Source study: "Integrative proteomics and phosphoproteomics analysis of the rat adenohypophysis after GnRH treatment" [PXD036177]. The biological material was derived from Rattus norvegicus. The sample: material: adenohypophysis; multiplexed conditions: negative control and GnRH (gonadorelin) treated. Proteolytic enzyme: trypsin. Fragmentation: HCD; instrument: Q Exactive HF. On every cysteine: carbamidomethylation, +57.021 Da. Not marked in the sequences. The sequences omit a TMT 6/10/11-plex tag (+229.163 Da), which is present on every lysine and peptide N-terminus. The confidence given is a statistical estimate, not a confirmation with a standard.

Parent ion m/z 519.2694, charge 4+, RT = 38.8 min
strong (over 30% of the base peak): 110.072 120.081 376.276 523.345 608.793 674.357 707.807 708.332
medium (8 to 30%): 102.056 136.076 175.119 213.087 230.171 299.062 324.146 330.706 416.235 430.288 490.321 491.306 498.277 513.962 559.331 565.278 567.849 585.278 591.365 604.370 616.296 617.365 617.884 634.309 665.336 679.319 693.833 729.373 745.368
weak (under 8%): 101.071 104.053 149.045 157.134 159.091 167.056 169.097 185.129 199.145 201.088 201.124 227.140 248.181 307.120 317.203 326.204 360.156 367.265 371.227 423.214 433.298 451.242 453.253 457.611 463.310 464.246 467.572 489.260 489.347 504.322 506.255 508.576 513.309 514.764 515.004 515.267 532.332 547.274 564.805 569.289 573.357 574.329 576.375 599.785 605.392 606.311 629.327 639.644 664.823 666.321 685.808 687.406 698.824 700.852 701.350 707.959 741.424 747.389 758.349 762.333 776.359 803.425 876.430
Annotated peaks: y1 at 376.28, y2 at 523.35, y3(2+) at 330.71, y6(2+) at 453.25, y8(2+) at 565.28, y9(2+) at 608.79, y10(2+) at 665.34, y11(2+) at 700.85, y11(3+) at 467.57, b1 at 317.20, b2 at 430.29, b3 at 559.33, b4 at 674.36, b13(2+) at 776.36, y9-18(2+) at 599.79, precursor-18(4+) at 514.76, imm(E) at 102.06, imm(H) at 110.07, imm(F) at 120.08, whole tag at 230.17, y11(2+) M+1 at 701.35
Plausible peptides: {"SLEDALSSDTSGHFK and a sodium ion in place of a proton (+21.982 Da), position not fixed by the fragments": 0.90}